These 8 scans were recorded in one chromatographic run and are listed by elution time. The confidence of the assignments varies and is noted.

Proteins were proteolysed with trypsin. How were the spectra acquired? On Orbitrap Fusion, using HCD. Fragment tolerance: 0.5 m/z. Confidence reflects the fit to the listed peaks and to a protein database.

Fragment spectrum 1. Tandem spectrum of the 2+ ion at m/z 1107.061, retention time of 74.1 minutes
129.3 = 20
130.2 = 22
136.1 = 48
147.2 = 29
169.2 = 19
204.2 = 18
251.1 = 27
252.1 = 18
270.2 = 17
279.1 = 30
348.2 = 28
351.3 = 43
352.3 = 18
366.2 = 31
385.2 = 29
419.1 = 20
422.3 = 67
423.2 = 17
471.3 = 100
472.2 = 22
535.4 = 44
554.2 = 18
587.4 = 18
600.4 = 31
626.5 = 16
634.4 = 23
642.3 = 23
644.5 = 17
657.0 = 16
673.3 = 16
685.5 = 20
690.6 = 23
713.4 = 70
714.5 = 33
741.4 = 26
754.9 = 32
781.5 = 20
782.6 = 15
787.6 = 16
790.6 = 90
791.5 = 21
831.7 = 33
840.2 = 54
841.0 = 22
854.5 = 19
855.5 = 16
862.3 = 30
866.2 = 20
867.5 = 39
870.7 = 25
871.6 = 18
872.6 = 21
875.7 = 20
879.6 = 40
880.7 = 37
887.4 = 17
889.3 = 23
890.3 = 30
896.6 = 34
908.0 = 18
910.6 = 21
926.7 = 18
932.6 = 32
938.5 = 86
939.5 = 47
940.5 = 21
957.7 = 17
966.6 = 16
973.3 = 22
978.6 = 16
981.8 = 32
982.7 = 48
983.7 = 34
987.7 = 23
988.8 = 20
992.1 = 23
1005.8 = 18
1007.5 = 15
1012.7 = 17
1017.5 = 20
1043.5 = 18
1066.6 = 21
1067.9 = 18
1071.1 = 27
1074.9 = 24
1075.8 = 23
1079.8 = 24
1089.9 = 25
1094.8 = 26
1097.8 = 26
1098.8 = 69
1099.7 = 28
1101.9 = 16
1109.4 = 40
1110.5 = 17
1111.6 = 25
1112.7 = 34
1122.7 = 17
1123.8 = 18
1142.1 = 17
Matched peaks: 147.2 y1 +K, 204.2 y2 +G, 351.3 y3 +F, 422.3 y4 +A, 535.4 y5 +I, 634.4 y6 +V, 471.3 b4, 600.4 b5 +E, 713.4 b6 +L, 867.5 b8 +PG, 938.5 b9 +A, 1122.7 b11 +PS, 754.9 b14 2+ +QEE, 790.6 b15 2+ +A, 840.2 b16 2+ +V, 896.6 b17 2+ +I, 130.2 y1-NH3, 1017.5 b10-H2O, 685.5 a6, 910.6 a9, 423.2 y4 M+1, 472.2 b4 M+1, 714.5 b6 M+1, 939.5 b9 M+1
Candidate peptides:
  RQAN(+0.98)ELPGAPSQEEAVIAFGK (prob. 75%)
  RQ(+0.98)ANELPGAPSQEEAVIAFGK (prob. 20%)

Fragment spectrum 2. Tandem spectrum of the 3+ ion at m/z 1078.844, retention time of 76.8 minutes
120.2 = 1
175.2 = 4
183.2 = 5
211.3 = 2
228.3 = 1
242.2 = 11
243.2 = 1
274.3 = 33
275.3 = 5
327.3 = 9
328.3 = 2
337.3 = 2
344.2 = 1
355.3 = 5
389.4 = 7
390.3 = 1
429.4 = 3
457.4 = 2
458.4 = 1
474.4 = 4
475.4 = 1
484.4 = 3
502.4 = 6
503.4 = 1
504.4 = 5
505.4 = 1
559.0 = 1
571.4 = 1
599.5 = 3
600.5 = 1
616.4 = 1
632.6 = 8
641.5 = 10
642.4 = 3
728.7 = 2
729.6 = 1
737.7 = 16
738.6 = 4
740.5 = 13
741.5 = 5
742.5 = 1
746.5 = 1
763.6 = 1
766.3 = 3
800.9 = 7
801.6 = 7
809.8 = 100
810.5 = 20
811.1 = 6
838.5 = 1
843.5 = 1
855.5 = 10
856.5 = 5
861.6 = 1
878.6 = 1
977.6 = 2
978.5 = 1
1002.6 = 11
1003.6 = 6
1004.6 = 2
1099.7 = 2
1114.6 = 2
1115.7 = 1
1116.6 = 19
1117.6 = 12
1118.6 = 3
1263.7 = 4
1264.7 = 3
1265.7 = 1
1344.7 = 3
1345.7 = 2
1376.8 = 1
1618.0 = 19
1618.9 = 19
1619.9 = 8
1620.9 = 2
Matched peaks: none made
Candidate peptides: unidentified

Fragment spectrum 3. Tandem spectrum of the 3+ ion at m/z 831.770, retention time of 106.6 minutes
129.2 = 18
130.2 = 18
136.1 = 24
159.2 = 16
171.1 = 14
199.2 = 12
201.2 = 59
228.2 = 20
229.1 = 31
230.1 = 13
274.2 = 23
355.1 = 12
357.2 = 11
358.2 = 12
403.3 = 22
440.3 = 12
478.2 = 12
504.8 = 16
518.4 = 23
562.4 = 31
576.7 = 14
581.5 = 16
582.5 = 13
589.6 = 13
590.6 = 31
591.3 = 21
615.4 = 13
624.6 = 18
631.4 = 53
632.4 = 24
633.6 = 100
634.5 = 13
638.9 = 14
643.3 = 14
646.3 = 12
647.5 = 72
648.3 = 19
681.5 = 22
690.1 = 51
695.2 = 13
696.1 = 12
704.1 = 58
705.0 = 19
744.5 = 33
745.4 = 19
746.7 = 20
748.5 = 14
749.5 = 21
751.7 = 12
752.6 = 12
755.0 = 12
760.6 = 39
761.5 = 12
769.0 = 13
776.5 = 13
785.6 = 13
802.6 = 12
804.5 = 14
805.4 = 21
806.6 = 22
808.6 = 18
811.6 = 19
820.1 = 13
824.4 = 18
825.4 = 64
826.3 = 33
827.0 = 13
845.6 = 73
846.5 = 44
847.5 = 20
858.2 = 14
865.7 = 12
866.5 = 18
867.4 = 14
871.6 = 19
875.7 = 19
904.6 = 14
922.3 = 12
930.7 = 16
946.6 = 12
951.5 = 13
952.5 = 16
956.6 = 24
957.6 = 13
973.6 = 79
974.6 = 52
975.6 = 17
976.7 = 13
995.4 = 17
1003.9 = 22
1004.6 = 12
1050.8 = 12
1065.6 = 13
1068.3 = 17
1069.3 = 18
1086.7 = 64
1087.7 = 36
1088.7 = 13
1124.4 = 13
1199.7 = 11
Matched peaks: 274.2 y2 +VR, 403.3 y3 +E, 518.4 y4 +D, 631.4 y5 +L, 744.5 y6 +I, 845.6 y7 +T, 973.6 y8 +Q, 1086.7 y9 +L, 1199.7 y10 +L, 811.6 y14 2+, 875.7 y15 2+ +Q, 1068.3 y18 2+ +KEQ, 229.1 b2 +DL, 358.2 b3 +E, 615.4 b5 +KE, 871.6 b7 +QQ, 504.8 b8 2+ +H, 562.4 b9 2+ +D, 590.6 b10 2+ +G, 647.5 b11 2+ +L, 704.1 b12 2+ +L, 760.6 b13 2+ +L, 824.4 b14 2+ +Q, 201.2 a2, 632.4 y5 M+1, 745.4 y6 M+1, 846.5 y7 M+1, 974.6 y8 M+1, 1087.7 y9 M+1
Candidate peptides:
  DLEKEQQHDGLLLQTILDEVR selected as M+1 (prob. 90%)

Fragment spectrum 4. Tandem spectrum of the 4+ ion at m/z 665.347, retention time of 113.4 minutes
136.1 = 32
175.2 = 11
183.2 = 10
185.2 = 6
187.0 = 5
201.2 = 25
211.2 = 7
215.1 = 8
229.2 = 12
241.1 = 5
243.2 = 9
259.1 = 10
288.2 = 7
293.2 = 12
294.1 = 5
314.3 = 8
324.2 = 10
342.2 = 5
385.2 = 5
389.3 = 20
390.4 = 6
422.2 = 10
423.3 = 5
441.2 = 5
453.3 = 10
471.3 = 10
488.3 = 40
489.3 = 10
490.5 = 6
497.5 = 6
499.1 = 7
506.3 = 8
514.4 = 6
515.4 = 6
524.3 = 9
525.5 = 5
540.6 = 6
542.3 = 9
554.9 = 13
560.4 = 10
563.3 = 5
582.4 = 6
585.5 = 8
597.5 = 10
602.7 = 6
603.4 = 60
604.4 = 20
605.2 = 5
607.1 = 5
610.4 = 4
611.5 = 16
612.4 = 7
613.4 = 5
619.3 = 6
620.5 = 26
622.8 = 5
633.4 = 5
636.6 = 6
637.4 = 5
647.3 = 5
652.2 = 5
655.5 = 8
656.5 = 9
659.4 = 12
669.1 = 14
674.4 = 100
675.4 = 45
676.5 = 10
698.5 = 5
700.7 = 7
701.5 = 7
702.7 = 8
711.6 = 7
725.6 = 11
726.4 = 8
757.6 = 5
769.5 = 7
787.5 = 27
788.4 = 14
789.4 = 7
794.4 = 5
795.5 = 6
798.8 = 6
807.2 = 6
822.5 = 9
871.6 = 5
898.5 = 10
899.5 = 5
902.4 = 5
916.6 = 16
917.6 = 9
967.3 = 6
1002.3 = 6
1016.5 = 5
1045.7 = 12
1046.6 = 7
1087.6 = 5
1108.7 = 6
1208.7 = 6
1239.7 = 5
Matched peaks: 175.2 y1 +R, 288.2 y2 +I, 389.3 y3 +T, 488.3 y4 +V, 603.4 y5 +D, 674.4 y6 +A, 787.5 y7 +I, 916.6 y8 +E, 1045.7 y9 +E, 1208.7 y10 +Y, 967.3 y16 2+, 229.2 b2 +EV, 342.2 b3 +L, 471.3 b4 +E, 542.3 b5 +A, 655.5 b6 +L, 585.5 y5-H2O, 656.5 y6-H2O, 769.5 y7-H2O, 898.5 y8-H2O, 211.2 b2-H2O, 324.2 b3-H2O, 453.3 b4-H2O, 524.3 b5-H2O, 822.5 b8-H2O, 1108.7 b10-NH3, 201.2 a2, 314.3 a3, 669.1 y17 3+ or b12 2+, 136.1 immonium Y, 390.4 y3 M+1, 489.3 y4 M+1, 604.4 y5 M+1, 675.4 y6 M+1, 788.4 y7 M+1, 917.6 y8 M+1, 1046.6 y9 M+1
Candidate peptides:
  EVLEALANERN(+0.98)PLYEEIADVTIR (prob. 45%)
  EVLEALANERNPLYEEIADVTIR selected as M+1 (prob. 25%)
  EVLEALAN(+0.98)ERNPLYEEIADVTIR (prob. 20%)

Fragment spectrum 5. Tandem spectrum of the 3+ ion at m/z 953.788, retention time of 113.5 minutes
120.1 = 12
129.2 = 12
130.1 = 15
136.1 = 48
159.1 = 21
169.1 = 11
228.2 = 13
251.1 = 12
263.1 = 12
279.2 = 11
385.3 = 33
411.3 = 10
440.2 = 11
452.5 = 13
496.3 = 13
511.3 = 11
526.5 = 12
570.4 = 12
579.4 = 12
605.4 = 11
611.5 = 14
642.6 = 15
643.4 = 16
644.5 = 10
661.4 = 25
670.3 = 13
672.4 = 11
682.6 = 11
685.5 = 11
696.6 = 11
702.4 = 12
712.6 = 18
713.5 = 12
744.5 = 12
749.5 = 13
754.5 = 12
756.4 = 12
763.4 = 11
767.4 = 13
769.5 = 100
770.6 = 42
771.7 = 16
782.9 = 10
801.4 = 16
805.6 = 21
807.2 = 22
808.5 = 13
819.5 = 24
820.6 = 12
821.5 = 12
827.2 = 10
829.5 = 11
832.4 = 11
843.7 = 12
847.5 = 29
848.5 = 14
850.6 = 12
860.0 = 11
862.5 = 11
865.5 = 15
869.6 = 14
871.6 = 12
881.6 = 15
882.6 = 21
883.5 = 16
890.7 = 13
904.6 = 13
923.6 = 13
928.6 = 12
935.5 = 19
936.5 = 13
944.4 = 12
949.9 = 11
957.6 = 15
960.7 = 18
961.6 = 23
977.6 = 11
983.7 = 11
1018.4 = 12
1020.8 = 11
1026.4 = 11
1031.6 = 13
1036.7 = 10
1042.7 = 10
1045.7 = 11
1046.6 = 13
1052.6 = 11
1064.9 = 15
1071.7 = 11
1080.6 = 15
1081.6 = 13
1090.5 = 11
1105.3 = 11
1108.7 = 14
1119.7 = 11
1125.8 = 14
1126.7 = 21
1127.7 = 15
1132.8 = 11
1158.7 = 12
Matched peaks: 672.4 y6, 769.5 y7 +P, 385.3 y7 2+, 882.6 y8 +I, 1158.7 y21 2+, 228.2 b3 +VGA, 642.6 b7, 961.6 b10 +VGY, 129.2 a2 or y1-H2O, 1045.7 y9 or b20 2+, 136.1 immonium Y, 770.6 y7 M+1
Candidate peptides:
  VGADISVVGYDDTEDSSCYIPPLTTIK selected as M+1 (prob. 70%)

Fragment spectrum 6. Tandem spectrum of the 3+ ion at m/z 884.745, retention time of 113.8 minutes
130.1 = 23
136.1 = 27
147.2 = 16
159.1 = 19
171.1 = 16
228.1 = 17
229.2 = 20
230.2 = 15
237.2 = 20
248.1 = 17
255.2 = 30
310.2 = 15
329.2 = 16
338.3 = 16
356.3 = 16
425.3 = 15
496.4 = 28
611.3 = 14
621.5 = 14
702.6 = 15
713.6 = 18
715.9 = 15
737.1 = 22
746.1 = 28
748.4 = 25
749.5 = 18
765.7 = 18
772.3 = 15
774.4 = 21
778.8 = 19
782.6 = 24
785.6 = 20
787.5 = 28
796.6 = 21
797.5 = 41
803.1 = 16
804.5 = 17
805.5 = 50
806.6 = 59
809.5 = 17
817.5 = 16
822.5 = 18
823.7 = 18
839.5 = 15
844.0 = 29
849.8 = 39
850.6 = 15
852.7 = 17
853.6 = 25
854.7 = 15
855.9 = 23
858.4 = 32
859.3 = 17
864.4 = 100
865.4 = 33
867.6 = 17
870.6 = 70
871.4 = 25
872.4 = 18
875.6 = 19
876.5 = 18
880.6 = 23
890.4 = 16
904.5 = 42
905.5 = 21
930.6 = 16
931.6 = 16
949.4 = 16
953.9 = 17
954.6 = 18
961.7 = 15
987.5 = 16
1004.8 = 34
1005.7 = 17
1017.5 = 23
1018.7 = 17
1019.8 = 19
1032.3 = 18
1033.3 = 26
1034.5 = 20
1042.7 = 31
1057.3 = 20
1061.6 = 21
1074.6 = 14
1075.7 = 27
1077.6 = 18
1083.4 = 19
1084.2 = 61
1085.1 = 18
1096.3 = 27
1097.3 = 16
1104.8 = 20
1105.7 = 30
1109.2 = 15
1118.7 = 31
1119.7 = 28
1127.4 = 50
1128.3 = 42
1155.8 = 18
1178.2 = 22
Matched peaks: 702.6 y6, 805.5 y7 +C, 1105.7 y11, 229.2 b2 +EV, 1077.6 b10, 774.4 b14 2+, 853.6 b16 2+ +AS, 1017.5 y10-NH3, 136.1 immonium Y, 1018.7 y10-NH3 M+1
Candidate peptides:
  EVVEEAYAADPEMIASAACDIQAVR[+0.9840] (prob. 20%)
  EVVEEAYAADPEMIASAACDIQ[+0.9840]AVR (prob. 15%)

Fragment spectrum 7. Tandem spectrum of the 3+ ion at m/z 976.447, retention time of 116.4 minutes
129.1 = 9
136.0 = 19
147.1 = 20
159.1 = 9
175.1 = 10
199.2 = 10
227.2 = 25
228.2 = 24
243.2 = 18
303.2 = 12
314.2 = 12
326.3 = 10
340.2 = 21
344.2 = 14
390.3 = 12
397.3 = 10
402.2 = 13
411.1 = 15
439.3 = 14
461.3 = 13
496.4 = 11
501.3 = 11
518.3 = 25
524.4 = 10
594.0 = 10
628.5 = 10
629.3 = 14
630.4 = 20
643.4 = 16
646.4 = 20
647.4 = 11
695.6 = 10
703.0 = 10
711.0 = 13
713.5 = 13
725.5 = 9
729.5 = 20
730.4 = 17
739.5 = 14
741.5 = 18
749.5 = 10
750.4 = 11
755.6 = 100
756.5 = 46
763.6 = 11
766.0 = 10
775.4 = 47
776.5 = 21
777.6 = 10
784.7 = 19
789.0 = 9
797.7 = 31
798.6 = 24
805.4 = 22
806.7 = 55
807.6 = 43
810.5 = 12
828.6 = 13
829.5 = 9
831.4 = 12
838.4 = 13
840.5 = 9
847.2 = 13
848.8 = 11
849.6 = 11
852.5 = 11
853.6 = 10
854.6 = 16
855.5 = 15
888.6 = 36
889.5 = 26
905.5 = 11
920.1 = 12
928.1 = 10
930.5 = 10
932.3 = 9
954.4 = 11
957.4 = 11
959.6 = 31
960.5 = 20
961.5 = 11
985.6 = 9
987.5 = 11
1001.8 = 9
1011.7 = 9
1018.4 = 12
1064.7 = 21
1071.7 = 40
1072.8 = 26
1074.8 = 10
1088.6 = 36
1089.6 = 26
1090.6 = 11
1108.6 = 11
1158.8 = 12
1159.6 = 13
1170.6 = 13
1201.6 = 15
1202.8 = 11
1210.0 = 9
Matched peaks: 147.1 y1 +K, 303.2 y3 +GV, 390.3 y4 +S, 461.3 y5 +A, 518.3 y6 +G, 646.4 y7 +Q, 775.4 y8 +E, 888.6 y9 +L, 959.6 y10 +A, 1088.6 y11 +E, 344.2 b3 +LN[+0.9840]D, 987.5 b10, 129.1 y1-H2O, 629.3 y7-NH3, 501.3 y6-NH3 or b5-NH3, 647.4 y7 M+1, 776.5 y8 M+1, 889.5 y9 M+1, 960.5 y10 M+1, 1089.6 y11 M+1
Candidate peptides:
  LN[+0.9840]DACCGTAHSSVYCSILEALEQGASGVK (prob. 70%)
  LNDACCGTAHSSVYCSILEALEQGASGVK selected as M+1 (prob. 15%)

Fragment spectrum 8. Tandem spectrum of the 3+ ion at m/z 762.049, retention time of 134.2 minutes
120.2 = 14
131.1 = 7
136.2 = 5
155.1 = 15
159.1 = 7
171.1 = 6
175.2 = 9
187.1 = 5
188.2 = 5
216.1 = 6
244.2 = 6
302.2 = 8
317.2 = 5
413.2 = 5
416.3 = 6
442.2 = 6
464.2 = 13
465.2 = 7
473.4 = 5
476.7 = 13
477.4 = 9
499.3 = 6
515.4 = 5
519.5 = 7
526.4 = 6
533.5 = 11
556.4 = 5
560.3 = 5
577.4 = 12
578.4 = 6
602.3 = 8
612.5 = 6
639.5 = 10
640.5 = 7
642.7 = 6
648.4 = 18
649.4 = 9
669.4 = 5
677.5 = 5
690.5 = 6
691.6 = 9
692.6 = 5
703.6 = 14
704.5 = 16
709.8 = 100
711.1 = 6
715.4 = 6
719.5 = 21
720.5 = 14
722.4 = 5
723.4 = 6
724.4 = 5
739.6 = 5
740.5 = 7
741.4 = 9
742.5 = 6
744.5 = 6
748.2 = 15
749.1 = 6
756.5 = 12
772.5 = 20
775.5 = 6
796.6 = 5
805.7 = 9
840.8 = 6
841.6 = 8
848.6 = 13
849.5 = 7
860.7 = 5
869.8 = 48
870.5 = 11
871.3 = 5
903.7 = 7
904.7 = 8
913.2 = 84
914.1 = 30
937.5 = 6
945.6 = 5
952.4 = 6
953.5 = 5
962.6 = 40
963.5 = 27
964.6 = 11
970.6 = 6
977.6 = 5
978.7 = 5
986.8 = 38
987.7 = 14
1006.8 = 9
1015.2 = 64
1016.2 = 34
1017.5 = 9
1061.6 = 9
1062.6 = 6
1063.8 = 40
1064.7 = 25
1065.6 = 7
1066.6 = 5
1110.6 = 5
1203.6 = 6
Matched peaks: none made
Candidate peptides: unassigned